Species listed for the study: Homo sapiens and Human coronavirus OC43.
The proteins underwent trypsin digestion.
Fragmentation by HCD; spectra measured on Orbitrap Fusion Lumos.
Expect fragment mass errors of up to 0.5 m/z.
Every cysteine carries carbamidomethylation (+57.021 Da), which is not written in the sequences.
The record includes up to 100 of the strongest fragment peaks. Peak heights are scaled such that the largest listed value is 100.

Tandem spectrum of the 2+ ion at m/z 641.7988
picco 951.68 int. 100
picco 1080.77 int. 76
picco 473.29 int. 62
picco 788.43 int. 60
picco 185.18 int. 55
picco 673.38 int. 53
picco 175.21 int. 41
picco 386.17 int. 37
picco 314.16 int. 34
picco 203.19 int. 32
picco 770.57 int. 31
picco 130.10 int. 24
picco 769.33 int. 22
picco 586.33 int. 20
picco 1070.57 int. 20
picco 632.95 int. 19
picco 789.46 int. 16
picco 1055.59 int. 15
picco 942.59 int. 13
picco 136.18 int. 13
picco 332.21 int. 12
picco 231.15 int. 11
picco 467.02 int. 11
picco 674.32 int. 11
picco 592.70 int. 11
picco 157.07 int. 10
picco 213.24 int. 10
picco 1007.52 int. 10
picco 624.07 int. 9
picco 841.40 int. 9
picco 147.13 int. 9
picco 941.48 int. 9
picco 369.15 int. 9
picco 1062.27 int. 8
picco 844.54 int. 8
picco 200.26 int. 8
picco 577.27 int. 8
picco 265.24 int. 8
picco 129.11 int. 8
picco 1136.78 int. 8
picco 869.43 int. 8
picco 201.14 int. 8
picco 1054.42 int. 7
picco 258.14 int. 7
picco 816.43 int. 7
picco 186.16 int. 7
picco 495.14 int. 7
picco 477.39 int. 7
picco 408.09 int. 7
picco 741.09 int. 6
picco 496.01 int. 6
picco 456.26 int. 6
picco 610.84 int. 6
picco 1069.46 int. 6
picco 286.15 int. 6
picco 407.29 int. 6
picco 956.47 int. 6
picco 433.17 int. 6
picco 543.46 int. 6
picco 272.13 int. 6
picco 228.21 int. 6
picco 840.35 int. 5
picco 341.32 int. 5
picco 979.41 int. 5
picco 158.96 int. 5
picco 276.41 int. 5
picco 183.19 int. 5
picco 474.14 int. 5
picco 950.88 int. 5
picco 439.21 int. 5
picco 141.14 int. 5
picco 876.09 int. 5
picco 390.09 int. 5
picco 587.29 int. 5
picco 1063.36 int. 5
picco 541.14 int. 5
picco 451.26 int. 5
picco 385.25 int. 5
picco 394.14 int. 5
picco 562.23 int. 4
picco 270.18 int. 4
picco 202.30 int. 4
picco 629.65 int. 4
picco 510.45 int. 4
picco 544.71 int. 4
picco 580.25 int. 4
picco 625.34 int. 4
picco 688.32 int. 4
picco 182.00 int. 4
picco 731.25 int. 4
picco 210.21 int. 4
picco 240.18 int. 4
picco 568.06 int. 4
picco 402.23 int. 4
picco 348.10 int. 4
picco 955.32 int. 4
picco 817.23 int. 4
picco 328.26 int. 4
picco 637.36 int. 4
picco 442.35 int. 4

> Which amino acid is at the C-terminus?
Arginine (R).

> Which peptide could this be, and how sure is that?
TTEYDSISPNR (confident)

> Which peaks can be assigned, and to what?
136.18 = imm(Y); 157.07 = y1-H2O; 175.21 = y1; 185.18 = b2-H2O; 203.19 = b2; 314.16 = b3-H2O; 332.21 = b3; 369.15 = y3-NH3; 386.17 = y3; 456.26 = y4-NH3; 473.29 = y4; 474.14 = y4 13C; 586.33 = y5; 587.29 = y5 13C; 632.95 = parent-H2O++; 673.38 = y6; 674.32 = y6 13C; 788.43 = y7; 789.46 = y7 13C; 869.43 = a8; 951.68 = y8; 1080.77 = y9

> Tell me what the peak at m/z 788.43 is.
m/z 788.43 represents y7, namely the last 7 residues (DSISPNR), charge 1+.

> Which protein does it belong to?
Serine/threonine-protein kinase PLK4 (PLK4, O00444, Homo sapiens), residues 492 to 502.